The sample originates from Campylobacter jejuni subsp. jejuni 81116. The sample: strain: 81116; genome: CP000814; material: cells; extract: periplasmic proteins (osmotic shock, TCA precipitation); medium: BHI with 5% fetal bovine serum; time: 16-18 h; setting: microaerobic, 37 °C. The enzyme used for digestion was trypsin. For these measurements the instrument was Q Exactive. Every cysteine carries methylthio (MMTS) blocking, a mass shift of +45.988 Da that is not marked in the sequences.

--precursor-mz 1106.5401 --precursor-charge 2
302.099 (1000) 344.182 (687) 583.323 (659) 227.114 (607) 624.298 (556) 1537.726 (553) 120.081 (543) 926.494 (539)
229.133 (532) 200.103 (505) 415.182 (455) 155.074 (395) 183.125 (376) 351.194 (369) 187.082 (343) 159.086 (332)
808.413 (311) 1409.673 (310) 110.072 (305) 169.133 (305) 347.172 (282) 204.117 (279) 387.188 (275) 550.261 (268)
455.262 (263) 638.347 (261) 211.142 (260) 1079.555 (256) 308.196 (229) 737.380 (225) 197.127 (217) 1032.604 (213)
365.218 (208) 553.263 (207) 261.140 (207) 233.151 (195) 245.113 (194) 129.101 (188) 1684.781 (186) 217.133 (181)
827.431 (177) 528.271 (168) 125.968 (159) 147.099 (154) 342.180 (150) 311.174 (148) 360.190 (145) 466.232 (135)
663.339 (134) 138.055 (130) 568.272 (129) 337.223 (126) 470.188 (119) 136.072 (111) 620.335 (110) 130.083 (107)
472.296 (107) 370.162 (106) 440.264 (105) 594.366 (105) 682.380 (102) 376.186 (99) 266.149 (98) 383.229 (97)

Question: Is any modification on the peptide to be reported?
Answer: No modifications to list.

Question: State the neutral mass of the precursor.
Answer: First m/z − 1.00728, then × 2: 2211.066 Da.

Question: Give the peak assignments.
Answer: imm F at 120.081, y1-H2O at 129.101, b3 at 302.099, a4 at 387.188, b4 at 415.182, y4 at 466.232, b5 at 528.271, y5 at 553.263, y6 at 624.298, y7 at 737.380, y8 at 808.413, y11 at 1079.555, y14 at 1409.673, y16 at 1537.726

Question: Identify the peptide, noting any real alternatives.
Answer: DADILFGASDQSALAIASDFGK (very high, 99%)